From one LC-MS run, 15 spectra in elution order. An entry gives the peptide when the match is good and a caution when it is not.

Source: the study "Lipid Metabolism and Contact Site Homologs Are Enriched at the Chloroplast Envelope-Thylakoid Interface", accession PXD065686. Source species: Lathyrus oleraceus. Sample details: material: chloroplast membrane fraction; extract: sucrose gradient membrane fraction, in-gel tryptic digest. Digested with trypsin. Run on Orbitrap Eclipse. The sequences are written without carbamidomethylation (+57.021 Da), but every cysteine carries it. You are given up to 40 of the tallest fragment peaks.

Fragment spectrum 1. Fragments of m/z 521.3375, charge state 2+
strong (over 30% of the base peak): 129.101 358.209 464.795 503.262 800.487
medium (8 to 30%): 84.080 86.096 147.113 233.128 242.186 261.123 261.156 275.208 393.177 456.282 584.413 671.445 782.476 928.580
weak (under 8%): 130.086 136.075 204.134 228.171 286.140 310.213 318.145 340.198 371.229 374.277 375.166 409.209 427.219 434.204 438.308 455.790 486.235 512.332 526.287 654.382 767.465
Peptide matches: {"IKESPLVKK": "high, 99%"}
Species: Pisum sativum | Residues whose order the peaks leave open: P5-L6
Peak labels: [(147.113, "y1"), (275.208, "y2"), (374.277, "y3"), (584.413, "y5"), (671.445, "y6"), (800.487, "y7"), (928.580, "y8"), (464.795, "y8^2+"), (242.186, "b2"), (371.229, "b3"), (767.465, "b7"), (129.101, "y1-H2O"), (130.086, "y1-NH3"), (782.476, "y7-H2O"), (455.790, "y8-H2O^2+"), (456.282, "y8-NH3^2+"), (512.332, "precursor-H2O^2+"), (228.171, "internal-VK"), (310.213, "internal-PLV"), (427.219, "internal-ESPL"), (438.308, "internal-PLVK"), (84.080, "Imm-K-NH3"), (86.096, "Imm-L/I")]

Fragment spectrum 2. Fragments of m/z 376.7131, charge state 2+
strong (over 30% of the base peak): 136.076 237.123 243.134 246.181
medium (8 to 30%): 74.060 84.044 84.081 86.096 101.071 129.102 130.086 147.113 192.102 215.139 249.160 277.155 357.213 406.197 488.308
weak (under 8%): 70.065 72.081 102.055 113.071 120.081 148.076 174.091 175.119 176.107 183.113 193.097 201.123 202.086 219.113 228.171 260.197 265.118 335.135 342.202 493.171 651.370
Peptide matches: unknown

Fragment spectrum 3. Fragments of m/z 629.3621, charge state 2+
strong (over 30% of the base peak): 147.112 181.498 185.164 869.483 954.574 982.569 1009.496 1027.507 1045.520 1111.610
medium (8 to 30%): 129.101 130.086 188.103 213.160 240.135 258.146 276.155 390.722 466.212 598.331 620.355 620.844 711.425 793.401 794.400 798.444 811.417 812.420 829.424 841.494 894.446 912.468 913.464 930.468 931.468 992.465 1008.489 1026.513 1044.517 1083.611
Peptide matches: {"RLAQEISALEK": "high, 98%"}
Species: Pisum sativum | Residues whose order the peaks leave open: R1-E5, I6-S7
Peak labels: [(147.112, "y1"), (276.155, "y2"), (598.331, "b5"), (798.444, "b7"), (869.483, "b8"), (982.569, "b9"), (1111.610, "b10"), (129.101, "y1-H2O"), (130.086, "y1-NH3"), (258.146, "y2-H2O"), (1083.611, "y10-H2O"), (390.722, "b7-H2O^2+"), (841.494, "a8"), (954.574, "a9"), (620.355, "precursor-H2O^2+"), (620.844, "precursor-NH3^2+")]

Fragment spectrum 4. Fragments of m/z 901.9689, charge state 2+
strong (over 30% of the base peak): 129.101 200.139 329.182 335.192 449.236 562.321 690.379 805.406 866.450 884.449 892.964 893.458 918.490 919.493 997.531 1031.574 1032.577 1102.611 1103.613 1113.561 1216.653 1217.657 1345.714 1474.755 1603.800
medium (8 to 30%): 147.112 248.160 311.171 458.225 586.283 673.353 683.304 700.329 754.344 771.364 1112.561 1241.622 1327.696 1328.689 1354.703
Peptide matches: unknown

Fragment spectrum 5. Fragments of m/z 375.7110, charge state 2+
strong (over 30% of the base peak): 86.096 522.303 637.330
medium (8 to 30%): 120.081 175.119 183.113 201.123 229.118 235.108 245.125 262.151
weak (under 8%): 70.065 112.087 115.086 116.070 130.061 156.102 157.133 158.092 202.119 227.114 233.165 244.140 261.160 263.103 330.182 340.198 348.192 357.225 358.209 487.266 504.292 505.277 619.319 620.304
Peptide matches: unassigned

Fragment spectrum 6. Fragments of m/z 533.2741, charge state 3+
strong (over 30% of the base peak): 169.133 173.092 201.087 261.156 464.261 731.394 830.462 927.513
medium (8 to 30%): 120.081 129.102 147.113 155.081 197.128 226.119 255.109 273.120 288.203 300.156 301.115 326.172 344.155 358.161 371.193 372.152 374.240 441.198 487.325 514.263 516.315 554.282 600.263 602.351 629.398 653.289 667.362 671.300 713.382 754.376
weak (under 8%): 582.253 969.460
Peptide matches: unidentified

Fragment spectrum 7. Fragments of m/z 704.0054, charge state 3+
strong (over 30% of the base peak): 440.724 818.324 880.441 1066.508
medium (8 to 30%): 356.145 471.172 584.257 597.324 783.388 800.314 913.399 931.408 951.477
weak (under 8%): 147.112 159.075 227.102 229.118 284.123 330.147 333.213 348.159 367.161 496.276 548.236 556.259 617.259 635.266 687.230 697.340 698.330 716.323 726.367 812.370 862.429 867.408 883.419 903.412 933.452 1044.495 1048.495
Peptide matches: no reliable match
A peptide near this m/z would explain some peaks: ISM[+15.9949]PEEDLLNAPGETYSVK/3 at m/z 703.67, with y1 147.112, y3 333.213, b3 348.159, y4 496.276, y5 597.324, y6 726.367, y7 783.388, b7 818.324, y8 880.441, b8 931.408, y9 951.477, b9 1044.495

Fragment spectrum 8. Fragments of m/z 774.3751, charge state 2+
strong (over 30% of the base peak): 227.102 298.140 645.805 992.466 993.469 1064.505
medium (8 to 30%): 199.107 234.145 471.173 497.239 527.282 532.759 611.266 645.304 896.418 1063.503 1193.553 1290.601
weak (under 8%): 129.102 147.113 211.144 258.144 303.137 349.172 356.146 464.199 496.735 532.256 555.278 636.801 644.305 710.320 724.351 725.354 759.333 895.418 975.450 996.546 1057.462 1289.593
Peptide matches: unidentified
A peptide near this m/z would explain some peaks: SGLPEAPGNLFDDSK/2 at m/z 773.87, with y1 147.113, y2 234.145, b3 258.144, y3 349.172, y4 464.199, b6 555.278, y5 611.266, y6 724.351, y8 895.418, y9 992.466, y10 1063.503, y12 1289.593

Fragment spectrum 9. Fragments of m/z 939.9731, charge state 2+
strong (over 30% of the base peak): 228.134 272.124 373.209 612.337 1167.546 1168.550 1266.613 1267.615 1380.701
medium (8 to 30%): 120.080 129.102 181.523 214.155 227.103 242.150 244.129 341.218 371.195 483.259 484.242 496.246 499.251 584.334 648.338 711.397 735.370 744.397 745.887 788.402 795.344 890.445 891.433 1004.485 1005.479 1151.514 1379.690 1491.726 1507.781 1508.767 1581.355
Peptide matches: none found

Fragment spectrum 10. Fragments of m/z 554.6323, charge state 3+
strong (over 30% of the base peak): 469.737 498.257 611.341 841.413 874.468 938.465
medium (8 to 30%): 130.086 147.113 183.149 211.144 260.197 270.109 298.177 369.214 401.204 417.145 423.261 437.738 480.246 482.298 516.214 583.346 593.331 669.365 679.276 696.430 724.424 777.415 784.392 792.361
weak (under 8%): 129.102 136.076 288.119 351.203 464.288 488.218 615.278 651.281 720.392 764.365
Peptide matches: {"IPLSAELPGDM[+15.9949]VYIK": "high, 99%"}
Species: Pisum sativum | Residues whose order the peaks leave open: I1-P2, L3-A5, M11-V12
Peak labels: [(147.113, "y1"), (260.197, "y2"), (423.261, "y3"), (669.365, "y5"), (784.392, "y6"), (841.413, "y7"), (938.465, "y8"), (469.737, "y8^2+"), (211.144, "b2"), (482.298, "b5"), (611.341, "b6"), (724.424, "b7"), (129.102, "y1-H2O"), (130.086, "y1-NH3"), (720.392, "y6-CH4SO"), (777.415, "y7-CH4SO"), (874.468, "y8-CH4SO"), (437.738, "y8-CH4SO^2+"), (464.288, "b5-H2O"), (593.331, "b6-H2O"), (183.149, "a2"), (583.346, "a6"), (696.430, "a7"), (270.109, "internal-PGD"), (288.119, "internal-SAE"), (298.177, "internal-PLS"), (369.214, "internal-PLSA"), (401.204, "internal-LSAE"), (417.145, "internal-PGDM[+15.9949]"), (498.257, "internal-PLSAE"), (516.214, "internal-PGDM[+15.9949]V"), (679.276, "internal-PGDM[+15.9949]VY"), (136.076, "Imm-Y")]

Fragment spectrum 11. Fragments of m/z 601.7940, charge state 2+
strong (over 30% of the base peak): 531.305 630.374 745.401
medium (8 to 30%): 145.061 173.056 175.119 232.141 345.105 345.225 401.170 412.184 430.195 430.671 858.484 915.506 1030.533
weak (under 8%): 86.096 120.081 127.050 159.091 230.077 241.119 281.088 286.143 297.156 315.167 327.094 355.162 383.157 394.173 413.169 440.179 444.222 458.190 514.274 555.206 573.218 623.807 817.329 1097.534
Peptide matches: unidentified

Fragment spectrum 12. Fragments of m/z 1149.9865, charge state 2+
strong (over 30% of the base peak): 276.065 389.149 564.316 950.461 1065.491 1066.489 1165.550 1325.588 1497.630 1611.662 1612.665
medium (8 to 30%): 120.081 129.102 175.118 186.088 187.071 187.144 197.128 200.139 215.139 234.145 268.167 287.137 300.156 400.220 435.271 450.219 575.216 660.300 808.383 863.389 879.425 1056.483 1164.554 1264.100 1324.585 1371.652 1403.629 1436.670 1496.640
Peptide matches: not identified

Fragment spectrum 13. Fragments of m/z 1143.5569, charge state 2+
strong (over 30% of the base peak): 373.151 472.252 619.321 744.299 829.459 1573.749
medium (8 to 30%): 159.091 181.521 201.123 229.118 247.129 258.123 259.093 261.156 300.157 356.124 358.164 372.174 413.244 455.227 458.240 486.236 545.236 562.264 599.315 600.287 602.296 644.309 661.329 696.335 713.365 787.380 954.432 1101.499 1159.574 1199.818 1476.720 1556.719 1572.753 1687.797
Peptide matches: no confident match
A peptide near this m/z would explain some peaks: WADILNPGCVNTDPIFPNNK/2 at m/z 1143.06, with b2 258.123, y2 261.156, b3 373.151, y4 472.252, b4 486.236, b5 599.315, y5 619.321, b6 713.365, y7 829.459, y10 1159.574, y14 1572.753

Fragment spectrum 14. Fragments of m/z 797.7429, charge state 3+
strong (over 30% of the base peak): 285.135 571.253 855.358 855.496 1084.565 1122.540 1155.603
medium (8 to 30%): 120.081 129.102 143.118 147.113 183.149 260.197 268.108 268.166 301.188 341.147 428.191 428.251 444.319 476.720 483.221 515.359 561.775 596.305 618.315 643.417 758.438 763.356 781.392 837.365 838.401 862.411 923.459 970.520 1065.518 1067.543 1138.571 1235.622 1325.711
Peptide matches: unassigned
A peptide near this m/z would explain some peaks: FHPGGPFDPLGLANDPDQAAILK/3 at m/z 797.41, with y1 147.113, y2 260.197, b2 285.135, y4 444.319, y5 515.359, y6 643.417, y7 758.438, y8 855.496, y9 970.520, b10 1065.518, y10 1084.565, b11 1122.540, y11 1155.603, b12 1235.622, y13 1325.711

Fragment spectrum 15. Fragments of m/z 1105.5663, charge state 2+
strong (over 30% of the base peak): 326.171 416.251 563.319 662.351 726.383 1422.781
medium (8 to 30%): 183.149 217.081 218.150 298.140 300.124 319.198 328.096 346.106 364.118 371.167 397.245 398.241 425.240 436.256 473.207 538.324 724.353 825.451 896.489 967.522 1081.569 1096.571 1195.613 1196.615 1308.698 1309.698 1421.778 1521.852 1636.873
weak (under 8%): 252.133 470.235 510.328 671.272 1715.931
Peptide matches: no confident match